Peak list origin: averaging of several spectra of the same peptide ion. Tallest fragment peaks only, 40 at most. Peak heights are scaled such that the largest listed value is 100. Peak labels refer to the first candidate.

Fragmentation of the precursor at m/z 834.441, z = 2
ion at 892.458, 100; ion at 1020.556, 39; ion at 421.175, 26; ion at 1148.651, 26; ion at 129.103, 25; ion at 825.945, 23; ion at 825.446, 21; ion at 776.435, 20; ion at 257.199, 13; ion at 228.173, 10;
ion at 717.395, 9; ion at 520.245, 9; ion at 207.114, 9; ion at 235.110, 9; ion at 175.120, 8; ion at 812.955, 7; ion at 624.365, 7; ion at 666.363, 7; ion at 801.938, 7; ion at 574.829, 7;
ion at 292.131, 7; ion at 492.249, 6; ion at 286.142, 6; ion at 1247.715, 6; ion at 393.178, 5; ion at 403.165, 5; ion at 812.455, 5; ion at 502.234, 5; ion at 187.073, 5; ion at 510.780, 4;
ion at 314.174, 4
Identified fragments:
- 175.120: y1
- 187.073: int(GE)
- 207.114: a2
- 228.173: int(VK)
- 235.110: b2
- 257.199: int(KK)
- 286.142: int(GEV)
- 292.131: b3
- 393.178: a4
- 403.165: b4-H2O
- 421.175: b4
- 492.249: a5
- 502.234: b5-H2O
- 510.780: y8^2
- 520.245: b5
- 574.829: y9^2
- 624.365: y10^2
- 666.363: y5
- 717.395: y12^2
- 776.435: b7
- 825.446: p-H2O^2
- 825.945: p-H2O^2 iso1
- 892.458: y7
- 1020.556: y8
- 1148.651: y9
- 1247.715: y10
Peptide call: SFGEVKKPETINYR (firm)
Modified residues: none
Theoretical neutral mass: 1666.8679 Da
Cleavages seen: 8 of 13
Protein's organism: Escherichia coli

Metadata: Sample: Escherichia coli. Fragmented by HCD.